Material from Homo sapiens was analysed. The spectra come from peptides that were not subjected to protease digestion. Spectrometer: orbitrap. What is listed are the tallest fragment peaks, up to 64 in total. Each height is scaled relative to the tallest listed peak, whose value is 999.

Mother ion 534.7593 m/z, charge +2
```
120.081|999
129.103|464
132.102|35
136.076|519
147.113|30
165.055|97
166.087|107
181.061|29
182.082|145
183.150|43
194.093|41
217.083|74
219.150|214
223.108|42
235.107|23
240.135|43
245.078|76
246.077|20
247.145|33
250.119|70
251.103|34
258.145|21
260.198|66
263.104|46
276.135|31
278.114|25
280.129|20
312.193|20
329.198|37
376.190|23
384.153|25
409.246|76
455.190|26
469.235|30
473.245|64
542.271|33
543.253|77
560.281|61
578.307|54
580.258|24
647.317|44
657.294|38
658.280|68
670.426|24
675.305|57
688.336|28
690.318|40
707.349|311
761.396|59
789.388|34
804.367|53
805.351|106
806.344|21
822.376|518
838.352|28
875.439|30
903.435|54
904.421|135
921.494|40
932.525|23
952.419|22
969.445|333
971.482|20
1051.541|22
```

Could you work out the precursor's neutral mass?
Mass (neutral) 1067.504 Da, computed as (m/z − 1.00728) × 2.

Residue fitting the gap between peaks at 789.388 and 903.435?
They sit 114.047 apart, and that matches asparagine (N) (residue mass 114.043).

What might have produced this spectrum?
VFDERAANF
Match probability: 99%
Other possibilities: n/a

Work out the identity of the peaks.
y1	166.087
y2	280.129
y5	578.307
y6	707.349
y7	822.376
y8	969.445
b2	247.145
b5	647.317
b7	789.388
b8	903.435
y2-NH3	263.104
y6-NH3	690.318
y7-H2O	804.367
y7-NH3	805.351
y8-NH3	952.419
a2	219.150
a7	761.396
a8	875.439
DE-CO internal	217.083
DE internal	245.078
immonium F	120.081

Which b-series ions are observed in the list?
b2, b5, b7 and b8.